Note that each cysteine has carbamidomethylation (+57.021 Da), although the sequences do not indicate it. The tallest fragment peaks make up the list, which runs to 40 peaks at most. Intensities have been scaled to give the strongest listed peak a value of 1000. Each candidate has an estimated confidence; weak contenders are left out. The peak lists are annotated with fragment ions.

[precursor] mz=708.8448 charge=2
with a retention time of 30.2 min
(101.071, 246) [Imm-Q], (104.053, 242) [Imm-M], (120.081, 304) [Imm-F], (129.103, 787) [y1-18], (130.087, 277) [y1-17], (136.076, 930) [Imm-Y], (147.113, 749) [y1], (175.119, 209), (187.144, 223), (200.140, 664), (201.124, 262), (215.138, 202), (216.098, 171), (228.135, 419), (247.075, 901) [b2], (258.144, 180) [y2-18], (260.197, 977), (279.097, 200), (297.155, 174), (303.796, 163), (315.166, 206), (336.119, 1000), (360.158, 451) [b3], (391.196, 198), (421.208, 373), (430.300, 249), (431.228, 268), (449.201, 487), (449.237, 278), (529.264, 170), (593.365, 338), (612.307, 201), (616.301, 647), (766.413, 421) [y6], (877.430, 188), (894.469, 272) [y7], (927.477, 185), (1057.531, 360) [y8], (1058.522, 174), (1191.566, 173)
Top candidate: MDLYQTNKFEK
Assignment confidence: confident
Mods: none; Precursor mass error: -0.3 ppm; Explained intensity: 41%; From protein: ZP domain-containing protein-like (LOC116286477, A0A6P8H8V9); Location: 177-187; Observed mass: 1415.675 Da; Termini: one end was not made by the enzyme; Order not fixed by the main ion series: M1-D2, T6-E10

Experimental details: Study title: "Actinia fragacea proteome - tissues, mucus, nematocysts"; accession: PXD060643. The specimen is from Actinia fragacea. Sample conditions: extract: SDT buffer protein extract, trypsin digest. The digest was prepared with trypsin. How were the spectra acquired? On Q Exactive HF, using HCD.